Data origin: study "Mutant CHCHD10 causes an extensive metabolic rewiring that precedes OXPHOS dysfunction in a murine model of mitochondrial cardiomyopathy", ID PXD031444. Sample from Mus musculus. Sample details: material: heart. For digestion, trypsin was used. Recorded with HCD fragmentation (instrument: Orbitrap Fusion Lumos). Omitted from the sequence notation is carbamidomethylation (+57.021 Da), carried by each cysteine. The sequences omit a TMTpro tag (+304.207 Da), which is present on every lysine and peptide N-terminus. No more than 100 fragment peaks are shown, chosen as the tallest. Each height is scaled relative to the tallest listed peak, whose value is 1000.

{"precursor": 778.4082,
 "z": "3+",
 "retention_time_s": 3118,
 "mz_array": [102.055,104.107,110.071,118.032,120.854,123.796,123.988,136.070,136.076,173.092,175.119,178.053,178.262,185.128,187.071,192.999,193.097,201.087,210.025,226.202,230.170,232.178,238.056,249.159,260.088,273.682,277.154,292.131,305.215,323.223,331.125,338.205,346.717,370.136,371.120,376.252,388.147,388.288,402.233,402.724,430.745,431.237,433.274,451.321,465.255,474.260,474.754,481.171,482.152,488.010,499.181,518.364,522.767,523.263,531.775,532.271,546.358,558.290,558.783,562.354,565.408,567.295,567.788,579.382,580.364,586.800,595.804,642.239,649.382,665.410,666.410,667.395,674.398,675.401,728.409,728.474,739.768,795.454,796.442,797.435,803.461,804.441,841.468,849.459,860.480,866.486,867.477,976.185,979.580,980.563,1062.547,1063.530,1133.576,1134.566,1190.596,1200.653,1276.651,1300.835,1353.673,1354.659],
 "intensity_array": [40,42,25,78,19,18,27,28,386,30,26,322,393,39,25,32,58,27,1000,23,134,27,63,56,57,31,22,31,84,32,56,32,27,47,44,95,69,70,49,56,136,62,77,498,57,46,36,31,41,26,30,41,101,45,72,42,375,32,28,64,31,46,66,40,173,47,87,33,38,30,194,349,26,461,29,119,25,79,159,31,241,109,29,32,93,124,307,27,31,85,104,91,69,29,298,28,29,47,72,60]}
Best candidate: AGLEQGSDAGYLAESQ[Deamidated]K
Confidence in the match: 0.98
Bond coverage: 15 of 16
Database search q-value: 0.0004
Organism: Mus musculus
Order taken from the database: S7-D8
Peak assignments: 451.32 (y1), 580.36 (y2), 667.40 (y3), 796.44 (y4), 867.48 (y5), 980.56 (y6), 1200.65 (y8), 376.25 (b1), 433.27 (b2), 546.36 (b3), 675.40 (b4), 803.46 (b5), 860.48 (b6), 1062.55 (b8), 1133.58 (b9), 1190.60 (b10), 1353.67 (b11), 562.35 (y2-H2O), 649.38 (y3-H2O), 849.46 (y5-H2O), 518.36 (a3), 173.09 (internal AE-CO), 185.13 (internal LA), 187.07 (internal DA), 201.09 (internal AE), 249.16 (internal YL-CO), 260.09 (internal GSD), 277.15 (internal YL), 292.13 (internal AGY), 331.13 (internal GSDA), 388.15 (internal QGSD), 102.06 (E immonium), 136.08 (Y immonium), 305.22 (whole tag)